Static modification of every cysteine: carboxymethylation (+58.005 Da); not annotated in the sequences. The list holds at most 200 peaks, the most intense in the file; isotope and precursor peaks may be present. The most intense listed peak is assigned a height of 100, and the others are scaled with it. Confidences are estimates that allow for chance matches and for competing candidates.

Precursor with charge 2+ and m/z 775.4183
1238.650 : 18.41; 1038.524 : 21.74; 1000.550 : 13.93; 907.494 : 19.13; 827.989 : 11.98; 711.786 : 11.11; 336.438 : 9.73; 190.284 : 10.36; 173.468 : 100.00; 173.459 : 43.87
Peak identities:
  907.494 y8
  1038.524 y9
  1238.650 y11
Top hit: LPTSIMFDISNALK - toss-up
Measured neutral mass: 1548.822 Da

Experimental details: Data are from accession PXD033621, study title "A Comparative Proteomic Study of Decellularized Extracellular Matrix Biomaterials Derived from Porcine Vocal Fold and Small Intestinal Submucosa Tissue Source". The biological source of the sample is Sus scrofa. Conditions of this sample: material: vocal fold; treatment: native (not decellularized). Protease: trypsin. The mass spectrometer was Orbitrap Fusion.